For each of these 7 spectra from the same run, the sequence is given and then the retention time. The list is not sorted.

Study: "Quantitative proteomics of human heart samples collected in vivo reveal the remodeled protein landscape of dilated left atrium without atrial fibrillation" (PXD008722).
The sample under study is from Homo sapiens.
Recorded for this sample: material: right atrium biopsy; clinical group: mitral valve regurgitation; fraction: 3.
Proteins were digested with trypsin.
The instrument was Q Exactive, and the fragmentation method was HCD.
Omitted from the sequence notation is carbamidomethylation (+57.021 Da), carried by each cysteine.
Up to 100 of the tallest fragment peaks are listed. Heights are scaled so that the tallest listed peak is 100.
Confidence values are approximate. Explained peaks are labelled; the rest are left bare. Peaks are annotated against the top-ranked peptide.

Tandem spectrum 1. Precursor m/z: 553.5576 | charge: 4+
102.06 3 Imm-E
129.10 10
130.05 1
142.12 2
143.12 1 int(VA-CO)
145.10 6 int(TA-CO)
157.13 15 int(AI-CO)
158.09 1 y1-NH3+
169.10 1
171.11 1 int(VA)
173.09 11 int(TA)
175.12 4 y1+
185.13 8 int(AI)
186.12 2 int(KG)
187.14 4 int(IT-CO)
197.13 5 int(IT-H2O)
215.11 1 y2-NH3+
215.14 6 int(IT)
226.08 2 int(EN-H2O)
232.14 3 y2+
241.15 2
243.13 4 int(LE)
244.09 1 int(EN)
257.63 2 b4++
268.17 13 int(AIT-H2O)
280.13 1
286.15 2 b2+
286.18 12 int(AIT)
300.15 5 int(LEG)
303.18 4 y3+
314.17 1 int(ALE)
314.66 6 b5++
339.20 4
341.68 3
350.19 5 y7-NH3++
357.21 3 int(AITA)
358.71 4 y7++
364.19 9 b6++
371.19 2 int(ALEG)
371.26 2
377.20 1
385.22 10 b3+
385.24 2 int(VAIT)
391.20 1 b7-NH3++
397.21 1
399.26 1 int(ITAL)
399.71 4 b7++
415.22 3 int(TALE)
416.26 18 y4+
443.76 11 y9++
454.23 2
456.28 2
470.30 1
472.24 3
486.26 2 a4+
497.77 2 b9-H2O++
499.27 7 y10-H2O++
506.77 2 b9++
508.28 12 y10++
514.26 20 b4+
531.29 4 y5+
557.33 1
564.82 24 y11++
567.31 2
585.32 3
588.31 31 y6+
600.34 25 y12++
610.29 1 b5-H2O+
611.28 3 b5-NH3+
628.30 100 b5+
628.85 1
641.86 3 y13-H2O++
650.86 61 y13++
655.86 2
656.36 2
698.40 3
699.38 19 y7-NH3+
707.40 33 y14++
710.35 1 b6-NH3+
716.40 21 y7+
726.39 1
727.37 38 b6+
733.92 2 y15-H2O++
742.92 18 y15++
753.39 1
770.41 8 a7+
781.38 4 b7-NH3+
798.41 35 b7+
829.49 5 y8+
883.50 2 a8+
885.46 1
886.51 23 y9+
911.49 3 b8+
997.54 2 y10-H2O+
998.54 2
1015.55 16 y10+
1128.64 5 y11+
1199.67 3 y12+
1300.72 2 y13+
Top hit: REVENVAITALEGLKGDLAGR
How sure: 0.99
Elution time: 54.0 minutes

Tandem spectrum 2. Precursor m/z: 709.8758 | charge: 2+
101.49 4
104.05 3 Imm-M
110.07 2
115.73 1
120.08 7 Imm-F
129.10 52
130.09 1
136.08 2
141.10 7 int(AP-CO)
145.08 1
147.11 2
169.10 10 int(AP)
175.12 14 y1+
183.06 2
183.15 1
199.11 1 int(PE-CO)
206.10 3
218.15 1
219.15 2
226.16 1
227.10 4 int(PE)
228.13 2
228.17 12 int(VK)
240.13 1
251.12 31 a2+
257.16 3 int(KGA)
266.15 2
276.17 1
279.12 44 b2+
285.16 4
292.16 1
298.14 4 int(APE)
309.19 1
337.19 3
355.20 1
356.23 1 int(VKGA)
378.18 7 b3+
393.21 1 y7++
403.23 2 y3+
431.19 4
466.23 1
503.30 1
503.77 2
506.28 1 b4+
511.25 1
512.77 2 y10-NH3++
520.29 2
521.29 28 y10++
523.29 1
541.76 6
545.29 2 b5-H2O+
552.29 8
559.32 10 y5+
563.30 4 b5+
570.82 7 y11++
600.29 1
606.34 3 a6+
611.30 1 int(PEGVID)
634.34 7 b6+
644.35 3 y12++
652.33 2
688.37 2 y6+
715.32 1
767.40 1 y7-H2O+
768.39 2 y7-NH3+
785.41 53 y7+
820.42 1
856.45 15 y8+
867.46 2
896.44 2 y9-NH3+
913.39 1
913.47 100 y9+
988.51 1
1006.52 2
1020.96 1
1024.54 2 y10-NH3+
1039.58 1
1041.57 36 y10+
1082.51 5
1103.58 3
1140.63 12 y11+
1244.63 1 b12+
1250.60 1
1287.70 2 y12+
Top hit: MFVKGAPEGVIDR
How sure: 0.99
Elution time: 31.1 minutes

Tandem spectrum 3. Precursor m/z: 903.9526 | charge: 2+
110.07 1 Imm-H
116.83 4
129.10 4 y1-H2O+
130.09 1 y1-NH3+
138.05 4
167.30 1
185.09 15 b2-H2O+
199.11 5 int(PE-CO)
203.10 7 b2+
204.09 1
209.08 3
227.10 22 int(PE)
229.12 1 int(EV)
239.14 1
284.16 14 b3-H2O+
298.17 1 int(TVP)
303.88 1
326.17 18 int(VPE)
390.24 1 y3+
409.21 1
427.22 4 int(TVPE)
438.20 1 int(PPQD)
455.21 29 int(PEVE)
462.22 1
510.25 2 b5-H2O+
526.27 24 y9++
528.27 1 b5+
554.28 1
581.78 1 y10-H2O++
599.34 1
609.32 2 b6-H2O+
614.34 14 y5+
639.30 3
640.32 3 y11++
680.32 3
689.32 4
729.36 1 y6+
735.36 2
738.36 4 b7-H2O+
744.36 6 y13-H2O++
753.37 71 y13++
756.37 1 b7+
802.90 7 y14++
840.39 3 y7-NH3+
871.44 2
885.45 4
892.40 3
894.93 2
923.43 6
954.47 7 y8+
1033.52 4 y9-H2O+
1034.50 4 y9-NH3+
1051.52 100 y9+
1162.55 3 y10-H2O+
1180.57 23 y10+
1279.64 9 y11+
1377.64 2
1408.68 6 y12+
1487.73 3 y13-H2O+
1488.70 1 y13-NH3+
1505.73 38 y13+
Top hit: TTVPEVEPPQDSHSRK
How sure: 0.99
Elution time: 18.7 minutes

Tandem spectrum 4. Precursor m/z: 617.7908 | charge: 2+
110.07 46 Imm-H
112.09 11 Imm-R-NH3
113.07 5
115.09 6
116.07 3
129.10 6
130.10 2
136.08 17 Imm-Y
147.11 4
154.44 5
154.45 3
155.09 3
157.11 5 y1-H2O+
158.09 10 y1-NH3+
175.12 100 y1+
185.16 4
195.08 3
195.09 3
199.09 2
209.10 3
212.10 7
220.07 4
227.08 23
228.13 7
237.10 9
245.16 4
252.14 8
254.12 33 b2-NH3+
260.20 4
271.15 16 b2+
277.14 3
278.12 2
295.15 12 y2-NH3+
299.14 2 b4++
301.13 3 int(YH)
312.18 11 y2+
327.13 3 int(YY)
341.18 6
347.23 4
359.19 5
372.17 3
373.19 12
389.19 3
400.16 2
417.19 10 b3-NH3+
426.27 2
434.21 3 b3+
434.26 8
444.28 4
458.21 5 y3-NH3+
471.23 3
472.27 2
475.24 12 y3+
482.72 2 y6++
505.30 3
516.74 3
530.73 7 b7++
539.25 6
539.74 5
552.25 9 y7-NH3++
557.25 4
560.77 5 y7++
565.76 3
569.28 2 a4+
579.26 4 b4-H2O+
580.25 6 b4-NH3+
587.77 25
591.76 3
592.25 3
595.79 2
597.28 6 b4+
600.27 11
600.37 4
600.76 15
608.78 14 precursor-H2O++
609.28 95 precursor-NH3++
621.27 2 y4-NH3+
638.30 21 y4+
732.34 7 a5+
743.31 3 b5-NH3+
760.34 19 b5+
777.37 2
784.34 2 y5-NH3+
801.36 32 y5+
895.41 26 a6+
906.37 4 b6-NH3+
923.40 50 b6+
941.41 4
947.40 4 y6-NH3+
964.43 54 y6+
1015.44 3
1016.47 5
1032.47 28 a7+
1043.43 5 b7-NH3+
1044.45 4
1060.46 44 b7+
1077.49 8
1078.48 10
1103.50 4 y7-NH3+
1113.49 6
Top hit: NRYYYYHR
How sure: 0.99
Elution time: 12.4 minutes

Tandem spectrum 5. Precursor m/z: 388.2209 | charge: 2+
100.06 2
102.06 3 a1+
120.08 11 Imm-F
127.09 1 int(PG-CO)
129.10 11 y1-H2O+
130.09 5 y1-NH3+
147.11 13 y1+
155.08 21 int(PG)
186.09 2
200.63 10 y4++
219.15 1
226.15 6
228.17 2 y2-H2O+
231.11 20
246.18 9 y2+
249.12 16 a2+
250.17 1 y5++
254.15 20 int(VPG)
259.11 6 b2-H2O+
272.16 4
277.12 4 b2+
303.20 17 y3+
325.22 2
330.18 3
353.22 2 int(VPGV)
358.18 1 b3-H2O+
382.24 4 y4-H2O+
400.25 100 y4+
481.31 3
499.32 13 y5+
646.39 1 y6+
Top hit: EFVPGVK
How sure: 0.99
Elution time: 25.7 minutes

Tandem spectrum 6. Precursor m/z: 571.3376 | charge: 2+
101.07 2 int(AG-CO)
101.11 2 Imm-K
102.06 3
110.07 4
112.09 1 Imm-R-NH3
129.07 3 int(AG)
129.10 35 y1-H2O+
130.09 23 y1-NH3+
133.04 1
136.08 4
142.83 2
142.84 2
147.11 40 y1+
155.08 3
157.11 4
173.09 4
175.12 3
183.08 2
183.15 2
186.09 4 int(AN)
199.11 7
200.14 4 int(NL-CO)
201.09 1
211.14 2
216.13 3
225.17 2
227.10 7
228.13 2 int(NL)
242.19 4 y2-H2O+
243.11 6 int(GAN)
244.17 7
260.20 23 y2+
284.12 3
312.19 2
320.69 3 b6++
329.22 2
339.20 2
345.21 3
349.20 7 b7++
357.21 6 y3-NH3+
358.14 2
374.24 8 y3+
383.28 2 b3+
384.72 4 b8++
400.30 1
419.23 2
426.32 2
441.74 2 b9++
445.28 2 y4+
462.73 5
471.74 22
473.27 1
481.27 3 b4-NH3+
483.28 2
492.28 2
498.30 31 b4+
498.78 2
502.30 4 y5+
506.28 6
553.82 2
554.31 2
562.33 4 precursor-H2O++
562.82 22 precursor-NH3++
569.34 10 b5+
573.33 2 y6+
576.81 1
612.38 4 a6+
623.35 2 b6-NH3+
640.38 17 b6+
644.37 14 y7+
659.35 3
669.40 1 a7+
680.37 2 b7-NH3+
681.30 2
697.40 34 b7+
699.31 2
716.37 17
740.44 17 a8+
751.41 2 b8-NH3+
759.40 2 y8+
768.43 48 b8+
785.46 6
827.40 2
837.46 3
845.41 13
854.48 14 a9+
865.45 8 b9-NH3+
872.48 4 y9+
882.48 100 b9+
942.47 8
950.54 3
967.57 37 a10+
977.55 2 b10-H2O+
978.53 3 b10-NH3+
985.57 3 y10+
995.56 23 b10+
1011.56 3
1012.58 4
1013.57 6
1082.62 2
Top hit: RILDAAGANLK
How sure: 0.99
Elution time: 23.1 minutes

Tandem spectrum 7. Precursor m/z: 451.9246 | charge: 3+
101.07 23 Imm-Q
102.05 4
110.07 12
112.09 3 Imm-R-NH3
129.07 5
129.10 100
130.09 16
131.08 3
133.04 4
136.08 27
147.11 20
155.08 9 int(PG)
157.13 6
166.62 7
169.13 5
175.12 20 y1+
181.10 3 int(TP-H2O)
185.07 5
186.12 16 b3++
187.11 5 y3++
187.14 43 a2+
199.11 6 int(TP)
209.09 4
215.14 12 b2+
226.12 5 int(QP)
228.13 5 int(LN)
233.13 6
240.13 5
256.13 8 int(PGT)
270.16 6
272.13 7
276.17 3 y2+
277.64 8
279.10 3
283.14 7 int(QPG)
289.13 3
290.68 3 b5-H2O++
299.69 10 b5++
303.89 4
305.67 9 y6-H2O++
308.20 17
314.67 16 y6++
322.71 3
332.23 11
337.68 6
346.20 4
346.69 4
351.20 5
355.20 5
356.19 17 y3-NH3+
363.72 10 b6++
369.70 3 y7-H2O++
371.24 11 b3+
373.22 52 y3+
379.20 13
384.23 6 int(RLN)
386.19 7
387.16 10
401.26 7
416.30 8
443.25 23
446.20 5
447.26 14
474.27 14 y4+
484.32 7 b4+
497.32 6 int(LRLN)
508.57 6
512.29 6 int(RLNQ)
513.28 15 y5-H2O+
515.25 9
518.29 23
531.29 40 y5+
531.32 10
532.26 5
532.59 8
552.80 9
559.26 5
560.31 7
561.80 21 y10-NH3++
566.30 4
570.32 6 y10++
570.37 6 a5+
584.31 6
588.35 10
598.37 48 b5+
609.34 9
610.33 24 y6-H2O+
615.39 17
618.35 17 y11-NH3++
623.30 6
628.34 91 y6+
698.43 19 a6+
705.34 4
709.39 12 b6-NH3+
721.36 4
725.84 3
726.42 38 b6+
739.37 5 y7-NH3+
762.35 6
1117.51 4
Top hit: TLRLNQPGTPTR
How sure: 0.99
Elution time: 20.2 minutes